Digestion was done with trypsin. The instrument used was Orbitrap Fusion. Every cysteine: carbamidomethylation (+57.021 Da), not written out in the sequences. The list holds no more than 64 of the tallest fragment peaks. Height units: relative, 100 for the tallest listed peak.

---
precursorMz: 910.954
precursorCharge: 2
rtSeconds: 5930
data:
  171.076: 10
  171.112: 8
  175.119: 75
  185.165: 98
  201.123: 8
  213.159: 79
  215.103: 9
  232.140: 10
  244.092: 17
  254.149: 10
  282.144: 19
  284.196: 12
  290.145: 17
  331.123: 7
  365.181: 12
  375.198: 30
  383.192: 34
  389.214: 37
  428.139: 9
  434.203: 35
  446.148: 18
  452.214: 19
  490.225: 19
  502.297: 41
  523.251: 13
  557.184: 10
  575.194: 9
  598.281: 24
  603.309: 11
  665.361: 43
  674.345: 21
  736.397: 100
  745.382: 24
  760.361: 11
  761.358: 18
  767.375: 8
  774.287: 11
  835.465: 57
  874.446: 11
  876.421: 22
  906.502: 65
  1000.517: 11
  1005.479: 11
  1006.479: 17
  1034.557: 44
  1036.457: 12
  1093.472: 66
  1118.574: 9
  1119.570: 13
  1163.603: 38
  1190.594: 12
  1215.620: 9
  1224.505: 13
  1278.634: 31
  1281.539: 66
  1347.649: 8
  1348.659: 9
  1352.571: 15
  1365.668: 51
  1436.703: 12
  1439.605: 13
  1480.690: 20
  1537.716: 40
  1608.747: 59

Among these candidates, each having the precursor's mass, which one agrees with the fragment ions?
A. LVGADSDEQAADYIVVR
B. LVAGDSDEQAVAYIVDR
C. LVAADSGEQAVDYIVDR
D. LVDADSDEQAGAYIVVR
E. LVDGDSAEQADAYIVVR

LVAGDSDEQAVAYIVDR (B). The b and y ions that match come to 10 for A, 17 for B, 9 for C, 3 for D and 8 for E.

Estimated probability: 0.99
Annotation:
171.11,int(VA)
175.12,y1
185.17,a2
213.16,b2
215.10,int(VD)
244.09,int(AGD)
284.20,b3
290.15,y2
331.12,int(AGDS)
389.21,y3
502.30,y4
665.36,y5
736.40,y6
835.47,y7
906.50,y8
1034.56,y9
1163.60,y10
1278.63,y11
1347.65,y12-H2O
1348.66,y12-H2O 13C
1365.67,y12
1480.69,y13
1537.72,y14
1608.75,y15